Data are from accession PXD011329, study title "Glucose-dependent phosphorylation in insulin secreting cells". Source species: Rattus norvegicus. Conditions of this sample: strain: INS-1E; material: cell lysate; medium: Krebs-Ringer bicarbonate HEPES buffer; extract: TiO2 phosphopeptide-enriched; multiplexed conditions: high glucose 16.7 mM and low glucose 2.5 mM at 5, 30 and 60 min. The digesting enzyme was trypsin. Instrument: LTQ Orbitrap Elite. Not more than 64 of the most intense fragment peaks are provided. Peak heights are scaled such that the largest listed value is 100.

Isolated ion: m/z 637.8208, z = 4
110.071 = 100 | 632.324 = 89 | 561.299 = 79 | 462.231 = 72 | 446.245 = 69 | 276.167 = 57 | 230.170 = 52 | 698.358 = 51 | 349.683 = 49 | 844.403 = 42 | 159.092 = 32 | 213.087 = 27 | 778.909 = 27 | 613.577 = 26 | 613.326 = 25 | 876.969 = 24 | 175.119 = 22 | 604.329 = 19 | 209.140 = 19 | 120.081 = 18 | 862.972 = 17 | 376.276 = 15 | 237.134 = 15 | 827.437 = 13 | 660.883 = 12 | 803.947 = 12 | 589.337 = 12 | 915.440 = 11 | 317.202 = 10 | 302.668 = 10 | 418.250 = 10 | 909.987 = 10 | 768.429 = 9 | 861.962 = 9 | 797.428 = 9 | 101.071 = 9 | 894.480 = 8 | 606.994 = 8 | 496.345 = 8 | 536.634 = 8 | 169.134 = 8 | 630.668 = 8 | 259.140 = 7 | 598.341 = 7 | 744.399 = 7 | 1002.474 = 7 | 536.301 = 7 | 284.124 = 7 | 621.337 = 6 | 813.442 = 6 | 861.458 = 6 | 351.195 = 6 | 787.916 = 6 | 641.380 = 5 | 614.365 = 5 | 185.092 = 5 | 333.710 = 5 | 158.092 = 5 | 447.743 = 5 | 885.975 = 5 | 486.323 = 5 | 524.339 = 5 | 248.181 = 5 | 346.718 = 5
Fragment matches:
175.119 y1 +R
276.167 y2 +T
462.231 y4 +GE
561.299 y5 +V
698.358 y6 +H
349.683 y6^2+
797.428 y7 +V
894.480 y8 +P
447.743 y8^2+
317.202 b1 +(+229.16)-S
446.245 b2 +E
632.324 b3 +W
844.403 b5 +PD
915.440 b6 +A
1002.474 b7 +S
744.399 b9^2+ +QK(+229.16)
158.092 y1-17
259.140 y2-17
660.883 y10-98^2+
768.429 y12-98^2+
803.947 y13-98^2+
861.458 y14-98^2+
909.987 y15-98^2+
778.909 b10-98^2+
827.437 b11-98^2+
876.969 b12-98^2+
418.250 a2
604.329 a3
613.326 parent-98^4+
185.092 int PD-28
209.140 int VH-28
213.087 int PD
237.134 int VH
284.124 int PDA
486.323 int QK(+229.16)
101.071 Q immonium
110.071 H immonium
159.092 W immonium
230.170 tag ion
613.577 parent-98^4+ iso1
861.962 y14-98^2+ iso1
Candidate: (+229.16)-SEWPDASQK(+229.16)S(+79.97)PVHVGETR
Probability correct: 99%
Modified residues: a TMT 6/10/11-plex tag on the N-terminus, a TMT 6/10/11-plex tag on K9 and phosphorylation on S10
Elemental formula: C102[13C]8H173N28[15N]2O37P
Species: Rattus norvegicus
Order not shown by the fragments: P4-D5, Q8-K9, G15-E16